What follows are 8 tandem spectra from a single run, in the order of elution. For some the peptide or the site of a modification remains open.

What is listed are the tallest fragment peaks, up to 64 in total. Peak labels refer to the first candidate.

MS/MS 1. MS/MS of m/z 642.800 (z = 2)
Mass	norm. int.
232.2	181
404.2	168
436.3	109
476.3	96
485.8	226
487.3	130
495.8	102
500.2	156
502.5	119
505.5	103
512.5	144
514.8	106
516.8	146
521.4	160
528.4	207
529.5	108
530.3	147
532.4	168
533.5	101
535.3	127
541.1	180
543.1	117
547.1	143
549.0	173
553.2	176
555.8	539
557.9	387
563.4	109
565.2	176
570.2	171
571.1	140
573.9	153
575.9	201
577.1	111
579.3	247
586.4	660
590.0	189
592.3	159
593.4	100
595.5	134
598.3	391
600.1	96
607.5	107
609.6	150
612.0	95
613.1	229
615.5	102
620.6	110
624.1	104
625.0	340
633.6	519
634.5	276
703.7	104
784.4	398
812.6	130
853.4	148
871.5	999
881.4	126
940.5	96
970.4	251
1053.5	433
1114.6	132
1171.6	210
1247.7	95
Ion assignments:
232.2 y2 +GR
404.2 y4 +GD
598.3 y5 +H[Carbamidomethyl]
784.4 y7 +GE
871.5 y8 +S
436.3 y8^2+
970.4 y9 +V
485.8 y9^2+
1114.6 y11 +GS
557.9 y11^2+
1171.6 y12 +G
586.4 y12^2+
881.4 b9
1053.5 b11 +GD
555.8 b12^2+ +G
853.4 y8-H2O
633.6 p-H2O^2+
Peptide call: LGGSVSGEH[Carbamidomethyl]GDGR, probability 0.55; alternatively LGGSVSGE[Carbamidomethyl]HGDGR, probability 0.05
Same sequence; the site is what is uncertain.

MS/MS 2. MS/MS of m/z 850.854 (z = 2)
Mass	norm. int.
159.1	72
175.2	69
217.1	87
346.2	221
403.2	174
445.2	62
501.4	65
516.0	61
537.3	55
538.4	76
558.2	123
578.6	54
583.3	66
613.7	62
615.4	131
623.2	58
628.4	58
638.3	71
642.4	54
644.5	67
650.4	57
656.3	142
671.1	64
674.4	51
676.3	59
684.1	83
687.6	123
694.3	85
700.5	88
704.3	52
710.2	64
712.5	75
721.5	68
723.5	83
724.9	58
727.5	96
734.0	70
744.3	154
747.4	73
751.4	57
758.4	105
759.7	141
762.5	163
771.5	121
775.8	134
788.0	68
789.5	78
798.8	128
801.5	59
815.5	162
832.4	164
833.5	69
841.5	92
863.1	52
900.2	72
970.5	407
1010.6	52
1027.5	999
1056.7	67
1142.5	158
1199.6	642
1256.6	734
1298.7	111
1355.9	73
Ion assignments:
175.2 y1 +R
501.4 y4 +GPD[Carbamidomethyl]
558.2 y5 +G
615.4 y6 +G
744.3 y7 +E
815.5 y8 +A
1027.5 y10 +PD
1142.5 y11 +D
1199.6 y12 +G
1256.6 y13 +G
217.1 b2 +TD
346.2 b3 +E
445.2 b4 +V
674.4 b7 +GGD
656.3 b7-H2O
Peptide call: TDEVGGDPDAEGGGPD[Carbamidomethyl]R, probability 0.65; alternatively TDEVGGDPDAE[Carbamidomethyl]GGGPDR, probability 0.05
Same sequence; the site is what is uncertain.

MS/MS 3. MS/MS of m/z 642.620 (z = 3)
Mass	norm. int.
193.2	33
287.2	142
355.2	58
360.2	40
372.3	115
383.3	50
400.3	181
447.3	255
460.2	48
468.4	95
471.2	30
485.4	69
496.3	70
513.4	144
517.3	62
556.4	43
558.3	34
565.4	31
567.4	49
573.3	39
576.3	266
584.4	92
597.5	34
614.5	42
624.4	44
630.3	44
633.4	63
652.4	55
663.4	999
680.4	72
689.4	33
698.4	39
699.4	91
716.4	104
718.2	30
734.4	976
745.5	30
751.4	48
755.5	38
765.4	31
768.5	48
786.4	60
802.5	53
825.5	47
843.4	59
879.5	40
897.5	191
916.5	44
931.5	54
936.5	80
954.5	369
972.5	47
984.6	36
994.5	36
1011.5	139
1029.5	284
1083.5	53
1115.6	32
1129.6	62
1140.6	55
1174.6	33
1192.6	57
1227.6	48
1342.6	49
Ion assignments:
360.2 y3 +NAR
447.3 y4 +S
576.3 y5 +E
663.4 y6 +S
734.4 y7 +A
897.5 y8 +Y
954.5 y9 +G
1083.5 y10 +E
1140.6 y11 +G
1227.6 y12 +S
614.5 y12^2+
1342.6 y13 +D
287.2 b3 +N[Deamidated]GN
400.3 b4 +I
513.4 b5 +I
584.4 b6 +A
699.4 b7 +D
786.4 b8 +S
843.4 b9 +G
972.5 b10 +E
1029.5 b11 +G
1192.6 b12 +Y
558.3 y5-H2O
716.4 y7-H2O
879.5 y8-H2O
936.5 y9-H2O
383.3 b4-NH3
496.3 b5-NH3
567.4 b6-NH3
768.5 b8-H2O
825.5 b9-H2O
1011.5 b11-H2O
1174.6 b12-H2O
372.3 a4
485.4 a5
556.4 a6
Peptide call: N[Deamidated]GNIIADSGEGYASESNAR, probability 0.80; alternatively NGN[Deamidated]IIADSGEGYASESNAR, probability 0.15
Same sequence; the site is what is uncertain.

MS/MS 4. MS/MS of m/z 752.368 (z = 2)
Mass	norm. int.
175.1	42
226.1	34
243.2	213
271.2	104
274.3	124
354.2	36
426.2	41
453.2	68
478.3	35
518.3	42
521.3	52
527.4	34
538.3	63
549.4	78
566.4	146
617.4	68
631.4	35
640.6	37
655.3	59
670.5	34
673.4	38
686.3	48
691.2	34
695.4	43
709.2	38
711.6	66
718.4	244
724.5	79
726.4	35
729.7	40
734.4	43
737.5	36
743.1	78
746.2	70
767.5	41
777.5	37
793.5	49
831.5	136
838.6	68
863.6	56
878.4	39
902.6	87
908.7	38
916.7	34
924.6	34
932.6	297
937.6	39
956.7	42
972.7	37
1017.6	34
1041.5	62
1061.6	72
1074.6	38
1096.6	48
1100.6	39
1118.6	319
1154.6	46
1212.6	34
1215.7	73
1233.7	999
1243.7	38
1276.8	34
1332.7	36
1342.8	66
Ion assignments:
175.1 y1 +R
274.3 y2 +V
518.3 y4 +ED
617.4 y5 +V
718.4 y6 +T
831.5 y7 +I
932.6 y8 +T
1061.6 y9 +E
1118.6 y10 +G
1233.7 y11 +D
1332.7 y12 +V
271.2 b2 +[Carbamidomethyl]-NV
673.4 b6
1100.6 y10-H2O
1215.7 y11-H2O
426.2 b4-NH3
655.3 b6-H2O
1212.6 b11-H2O
243.2 a2
Peptide call: [Carbamidomethyl]-NVDGETITVEDVR, probability 0.70

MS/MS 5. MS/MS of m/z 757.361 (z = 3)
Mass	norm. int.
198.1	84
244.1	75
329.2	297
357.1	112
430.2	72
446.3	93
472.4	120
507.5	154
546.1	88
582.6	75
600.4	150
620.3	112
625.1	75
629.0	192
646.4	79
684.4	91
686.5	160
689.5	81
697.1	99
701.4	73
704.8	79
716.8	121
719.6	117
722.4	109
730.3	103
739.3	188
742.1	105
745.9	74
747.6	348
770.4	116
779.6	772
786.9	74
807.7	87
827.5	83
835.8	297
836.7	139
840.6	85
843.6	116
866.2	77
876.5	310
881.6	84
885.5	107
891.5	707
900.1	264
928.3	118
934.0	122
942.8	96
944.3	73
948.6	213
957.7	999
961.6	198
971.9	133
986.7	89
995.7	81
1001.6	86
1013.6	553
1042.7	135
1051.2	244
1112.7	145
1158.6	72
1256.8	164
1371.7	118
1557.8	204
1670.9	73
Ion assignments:
446.3 y4
646.4 y6 +TV
747.6 y7 +T
876.5 y8 +E
1013.6 y9 +H
507.5 y9^2+
1112.7 y10 +V
1256.8 y12 +GS
629.0 y12^2+
1371.7 y13 +D
686.5 y13^2+
1557.8 y15 +GE
779.6 y15^2+
1670.9 y16 +L
835.8 y16^2+
900.1 y17^2+ +Q
957.7 y18^2+ +D
472.4 b3 +[Carbamidomethyl]-LWD
770.4 b6 +QLG
1158.6 b10
742.1 y14-H2O^2+
948.6 y18-H2O^2+
329.2 a2
600.4 b4 or y11^2+
Peptide call: [Carbamidomethyl]-LWDQLGEDGSVHETTVEAAR, probability 0.55

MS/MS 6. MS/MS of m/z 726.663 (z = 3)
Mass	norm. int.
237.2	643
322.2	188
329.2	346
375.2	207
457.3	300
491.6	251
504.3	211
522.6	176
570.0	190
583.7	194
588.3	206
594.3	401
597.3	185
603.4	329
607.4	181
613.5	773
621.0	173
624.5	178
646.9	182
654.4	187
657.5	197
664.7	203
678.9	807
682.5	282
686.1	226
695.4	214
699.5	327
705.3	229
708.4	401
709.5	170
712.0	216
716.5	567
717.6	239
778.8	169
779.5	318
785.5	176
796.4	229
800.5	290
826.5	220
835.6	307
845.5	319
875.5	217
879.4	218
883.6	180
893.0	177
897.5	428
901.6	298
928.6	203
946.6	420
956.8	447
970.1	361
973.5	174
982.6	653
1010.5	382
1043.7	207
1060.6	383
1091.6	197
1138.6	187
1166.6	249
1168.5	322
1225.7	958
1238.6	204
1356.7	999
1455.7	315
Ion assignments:
329.2 y3 +PGR
457.3 y5 +GA
594.3 y6 +H
796.4 y8 +DS
982.6 y10 +GE
491.6 y10^2+
1168.5 y11 +W
1225.7 y12 +G
613.5 y12^2+
1356.7 y13 +M
678.9 y13^2+
1455.7 y14 +V
778.8 y15^2+ +T
835.6 y16^2+ +L
893.0 y17^2+ +D
928.6 y18^2+ +A
956.8 y19^2+ +G
322.2 b3 +TYG
973.5 b19^2+
826.5 y16-H2O^2+
375.2 b4-H2O
603.4 b6-H2O
682.5 b13-H2O^2+
237.2 a2
Peptide call: TYGADLTVMGWGEDSHGAPGR selected as M+1, probability 0.99
Elemental formula: C93H137N27O32S; Share of listed intensity explained: 49%; Bond coverage: 15 of 20; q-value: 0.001

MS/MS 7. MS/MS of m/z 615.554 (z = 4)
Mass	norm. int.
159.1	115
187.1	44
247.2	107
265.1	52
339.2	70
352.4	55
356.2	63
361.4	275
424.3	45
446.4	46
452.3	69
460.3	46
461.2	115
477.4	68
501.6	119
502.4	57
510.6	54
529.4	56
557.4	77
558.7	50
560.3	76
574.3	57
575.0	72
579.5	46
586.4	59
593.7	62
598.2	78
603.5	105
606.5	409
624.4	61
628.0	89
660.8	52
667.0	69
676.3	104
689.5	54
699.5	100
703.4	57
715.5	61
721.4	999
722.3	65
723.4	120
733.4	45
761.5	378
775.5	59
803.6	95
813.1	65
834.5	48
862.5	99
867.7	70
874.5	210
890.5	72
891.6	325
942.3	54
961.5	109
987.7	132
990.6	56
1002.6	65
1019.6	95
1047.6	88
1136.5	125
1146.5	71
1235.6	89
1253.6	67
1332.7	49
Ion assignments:
477.4 y4
624.4 y5 +F
721.4 y6 +P
361.4 y6^2+
834.5 y7 +I
891.6 y8 +G
446.4 y8^2+
1019.6 y9 +Q
603.5 y10^2+ +W
803.6 y14^2+
867.7 y15^2+ +K
990.6 y17^2+ +VF
699.5 y18^3+ +D
1253.6 b11
813.1 b14^2+ +WQG
460.3 y4-NH3
703.4 y6-H2O
874.5 y8-NH3
1002.6 y9-NH3
461.2 b4-H2O
560.3 b5-H2O
1136.5 b10-H2O
1235.6 b11-H2O
265.1 a2
159.1 imm. W
722.3 y6 iso1
Peptide call: EYADVFKGDEVWQGIPFSKDK selected as M+1, probability 0.99
Elemental formula: C114H164N26O35; Share of listed intensity explained: 51%; Bond coverage: 11 of 20; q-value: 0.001

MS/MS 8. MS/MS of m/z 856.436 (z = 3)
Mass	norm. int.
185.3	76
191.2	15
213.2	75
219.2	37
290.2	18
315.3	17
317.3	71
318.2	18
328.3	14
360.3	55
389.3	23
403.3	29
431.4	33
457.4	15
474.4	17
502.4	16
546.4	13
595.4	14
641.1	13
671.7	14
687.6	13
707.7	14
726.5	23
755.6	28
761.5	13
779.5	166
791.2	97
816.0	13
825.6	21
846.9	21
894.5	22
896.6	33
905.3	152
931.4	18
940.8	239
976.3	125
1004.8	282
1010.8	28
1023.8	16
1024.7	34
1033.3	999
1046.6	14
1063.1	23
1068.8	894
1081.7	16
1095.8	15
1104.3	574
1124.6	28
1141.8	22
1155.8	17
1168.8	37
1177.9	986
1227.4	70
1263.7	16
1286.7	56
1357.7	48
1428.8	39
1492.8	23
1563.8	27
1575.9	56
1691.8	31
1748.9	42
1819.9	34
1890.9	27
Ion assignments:
317.3 y3 +AAR
779.5 y7
1124.6 y10 +TED
755.6 y13^2+ +TQR
791.2 y14^2+ +A
905.3 y16^2+ +VE
940.8 y17^2+ +A
976.3 y18^2+ +A
1004.8 y19^2+ +G
1033.3 y20^2+ +G
1068.8 y21^2+ +A
1104.3 y22^2+ +A
1177.9 y23^2+ +F
1227.4 y24^2+ +V
213.2 b2 +IV
360.3 b3 +F
431.4 b4 +A
502.4 b5 +A
1286.7 b14
1492.8 y13-NH3
1563.8 y14-NH3
1691.8 y15-H2O
1168.8 y23-H2O^2+
185.3 a2
403.3 a4
Peptide call: IVFAAGGAAVEATQRTEDALYDAAR selected as M+1, probability 0.98
Elemental formula: C111H176N32O38; Share of listed intensity explained: 86%; Bond coverage: 15 of 24; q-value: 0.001

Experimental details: Cell pellet bead-beaten in RIPA buffer; proteins separated on 3-8% Tris-acetate gel, silver-stained, sliced by size range, reduced, alkylated, trypsin-digested in gel; nanoLC-MS/MS on Orbitrap Fusion Lumos. Sample conditions: run type: fraction series; organism: Candidatus Nanohaloarchaeum antarcticus with Halorubrum lacusprofundi (enrichment co-culture); material: cells (whole cell protein extract); extract: SDS-PAGE gel slice, in-gel trypsin digest; fraction: gel slice 95-175 kDa. Digest: trypsin. The spectra were recorded on Orbitrap Fusion Lumos. Fragment m/z values are accurate only to about 0.5.